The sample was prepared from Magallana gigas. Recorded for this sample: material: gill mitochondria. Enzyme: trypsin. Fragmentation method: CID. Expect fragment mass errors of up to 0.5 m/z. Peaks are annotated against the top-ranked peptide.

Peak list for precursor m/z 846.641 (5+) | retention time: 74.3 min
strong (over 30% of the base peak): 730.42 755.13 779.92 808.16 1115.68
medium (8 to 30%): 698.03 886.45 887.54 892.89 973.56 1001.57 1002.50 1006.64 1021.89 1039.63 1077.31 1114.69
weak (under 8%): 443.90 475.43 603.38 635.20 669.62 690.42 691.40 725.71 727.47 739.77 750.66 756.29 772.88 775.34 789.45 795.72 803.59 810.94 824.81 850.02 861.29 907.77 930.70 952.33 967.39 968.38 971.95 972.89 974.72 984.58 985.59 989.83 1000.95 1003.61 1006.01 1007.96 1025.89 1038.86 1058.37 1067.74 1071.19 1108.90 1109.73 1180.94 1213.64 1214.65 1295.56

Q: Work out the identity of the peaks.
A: y4 = 475.43, y6 = 690.42, y8 = 886.45, y8^2 = 443.90, y9 = 1001.57, y10 = 1114.69, y11 = 1213.64, y20^2 = 1115.68, b24^3 = 892.89, b26^3 = 973.56, b28^3 = 1039.63, b29^3 = 1077.31, b27^3 or y28-18^3 = 1006.64, y6 13C = 691.40, y8 13C = 887.54, y9 13C = 1002.50, y11 13C = 1214.65

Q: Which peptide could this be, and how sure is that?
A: ELNELKDQHSAIKLPADPDTPAYQIEVVLDPVSQEAQK (prob. 99%)